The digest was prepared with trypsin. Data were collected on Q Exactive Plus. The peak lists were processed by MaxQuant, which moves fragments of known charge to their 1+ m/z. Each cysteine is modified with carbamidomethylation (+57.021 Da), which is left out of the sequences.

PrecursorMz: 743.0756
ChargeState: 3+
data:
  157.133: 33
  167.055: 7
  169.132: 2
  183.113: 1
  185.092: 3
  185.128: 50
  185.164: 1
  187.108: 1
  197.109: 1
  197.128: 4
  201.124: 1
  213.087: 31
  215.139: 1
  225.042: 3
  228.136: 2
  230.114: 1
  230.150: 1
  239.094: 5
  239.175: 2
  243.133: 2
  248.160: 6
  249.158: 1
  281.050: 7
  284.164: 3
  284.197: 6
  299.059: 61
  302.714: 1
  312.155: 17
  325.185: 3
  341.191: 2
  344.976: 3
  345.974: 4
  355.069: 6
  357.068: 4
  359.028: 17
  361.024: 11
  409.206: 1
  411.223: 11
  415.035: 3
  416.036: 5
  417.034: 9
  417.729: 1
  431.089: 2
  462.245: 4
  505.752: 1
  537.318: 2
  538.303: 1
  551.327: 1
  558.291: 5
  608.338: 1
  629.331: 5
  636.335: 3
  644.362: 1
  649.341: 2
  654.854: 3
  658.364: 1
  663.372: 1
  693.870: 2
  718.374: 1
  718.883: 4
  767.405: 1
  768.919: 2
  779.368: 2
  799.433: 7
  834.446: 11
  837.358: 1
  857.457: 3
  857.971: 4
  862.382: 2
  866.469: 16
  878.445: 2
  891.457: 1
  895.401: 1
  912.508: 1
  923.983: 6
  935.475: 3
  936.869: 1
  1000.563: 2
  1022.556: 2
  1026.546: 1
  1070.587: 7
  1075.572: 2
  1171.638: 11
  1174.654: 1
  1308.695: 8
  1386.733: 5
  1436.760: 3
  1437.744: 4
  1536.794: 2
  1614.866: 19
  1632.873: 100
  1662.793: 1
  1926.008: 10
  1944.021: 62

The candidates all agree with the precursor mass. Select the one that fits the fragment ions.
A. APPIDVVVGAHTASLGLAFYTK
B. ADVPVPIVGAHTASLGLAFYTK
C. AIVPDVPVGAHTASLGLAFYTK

C, AIVPDVPVGAHTASLGLAFYTK. Matched b and y ion counts: 13 for A, 13 for B and 18 for C.

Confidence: 99%
Marked peaks:
m/z 1632.87: y16
m/z 1944.02: y19
m/z 185.13: b2
m/z 157.13: a2
m/z 213.09: int(PD)
m/z 1614.87: y16-H2O
m/z 312.16: int(VPD)
m/z 866.47: y17^2+
m/z 1171.64: y11
m/z 411.22: y3
m/z 1926.01: y19-H2O
m/z 1308.70: y12
m/z 1070.59: y10
m/z 799.43: y7
m/z 284.20: b3
m/z 923.98: y18^2+
m/z 248.16: y2
m/z 558.29: y4
m/z 629.33: y5
m/z 462.25: int(PVGAH)
m/z 197.13: int(VP)
m/z 857.97: y17-NH3^2+
m/z 718.88: y14^2+
m/z 185.09: int(PD-CO)
m/z 857.46: y17-H2O^2+
m/z 325.19: int(PVGA)
m/z 1436.76: y14
m/z 654.85: y12^2+
m/z 649.34: b14-H2O^2+
m/z 228.14: int(VGA)
m/z 169.13: int(VP-CO)
m/z 912.51: y8
m/z 201.12: int(SL)
m/z 409.21: int(PDVP)
m/z 197.11: y3-H2O^2+
m/z 230.15: y2-H2O
m/z 183.11: int(SL-H2O)